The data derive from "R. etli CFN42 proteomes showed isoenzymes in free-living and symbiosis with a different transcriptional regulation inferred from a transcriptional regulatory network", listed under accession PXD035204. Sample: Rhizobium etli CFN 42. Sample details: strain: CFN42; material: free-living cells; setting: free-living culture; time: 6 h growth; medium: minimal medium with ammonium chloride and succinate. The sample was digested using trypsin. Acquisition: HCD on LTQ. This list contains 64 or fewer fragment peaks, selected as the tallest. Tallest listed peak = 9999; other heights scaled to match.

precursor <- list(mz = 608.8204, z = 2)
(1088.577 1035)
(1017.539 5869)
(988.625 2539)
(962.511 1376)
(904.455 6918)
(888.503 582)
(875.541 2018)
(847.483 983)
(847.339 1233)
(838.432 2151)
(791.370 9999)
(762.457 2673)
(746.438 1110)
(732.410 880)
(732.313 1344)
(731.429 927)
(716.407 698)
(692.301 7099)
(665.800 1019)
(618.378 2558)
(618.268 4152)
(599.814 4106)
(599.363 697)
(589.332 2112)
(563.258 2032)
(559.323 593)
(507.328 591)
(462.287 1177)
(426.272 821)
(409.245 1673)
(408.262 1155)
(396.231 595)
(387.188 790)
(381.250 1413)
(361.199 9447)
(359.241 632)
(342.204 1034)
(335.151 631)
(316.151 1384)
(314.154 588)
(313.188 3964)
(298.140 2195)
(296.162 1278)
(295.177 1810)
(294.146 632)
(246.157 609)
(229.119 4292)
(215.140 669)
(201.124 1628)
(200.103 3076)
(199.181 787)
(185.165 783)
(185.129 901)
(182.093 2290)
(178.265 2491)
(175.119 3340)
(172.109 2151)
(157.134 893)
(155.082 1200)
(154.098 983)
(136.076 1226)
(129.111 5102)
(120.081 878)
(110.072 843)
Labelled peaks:
157.134	int(AL-CO)
172.109	a2
175.119	y1
182.093	b2-H2O
185.129	int(AL)
200.103	b2
201.124	int(VE-CO)
229.119	int(VE)
295.177	b3-H2O
296.162	b3-NH3
298.140	int(VES-H2O)
313.188	b3
316.151	int(VES)
342.204	int(LVE)
361.199	y2
387.188	y6-H2O++
408.262	b4-H2O
409.245	b4-NH3
426.272	b4
507.328	b5-H2O
563.258	y4
599.814	precursor-H2O++
692.301	y5
791.370	y6
838.432	b8-H2O
904.455	y7
1017.539	y8
1088.577	y9
Possible peptides:
#1 QALLVESDWR (very strong, 99%)
Mods: none; Backbone bonds with an ion: 8 of 9; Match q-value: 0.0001; Protein match: Permease protein (RHE_CH01453, Q2KA80); Residues: 131-140; Organism: Rhizobium etli; Neutral mass: 1215.626 Da; Order not fixed by the main ion series: S7-D8